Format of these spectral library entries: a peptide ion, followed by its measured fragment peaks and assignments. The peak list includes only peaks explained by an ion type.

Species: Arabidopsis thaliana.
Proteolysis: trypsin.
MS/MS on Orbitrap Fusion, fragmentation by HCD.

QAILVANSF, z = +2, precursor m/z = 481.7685
86.096 (59) <immonium L/I>
87.055 (19) <immonium N>
120.081 (81) <immonium F>
166.086 (100) <y(1)>
172.108 (11) <a(2)>
182.093 (12) <b(2)-H2O>
186.087 (18) <AN internal>
200.103 (26) <b(2)>
202.084 (13) <NS internal>
227.177 (10) <IL internal>
235.107 (27) <y(2)-H2O>
253.118 (51) <y(2)>
295.177 (17) <b(3)-H2O>
296.159 (12) <b(3)-NH3>
298.213 (13) <AIL internal>
313.188 (38) <b(3)>
349.151 (11) <y(3)-H2O>
350.136 (8) <y(3)-NH3>
408.262 (34) <b(4)-H2O>
409.246 (14) <b(4)-NH3>
426.270 (24) <b(4)>
507.330 (32) <b(5)-H2O>
508.314 (10) <b(5)-NH3>
525.338 (14) <b(5)>
578.368 (13) <b(6)-H2O>
596.378 (13) <b(6)>
Match confidence: 99%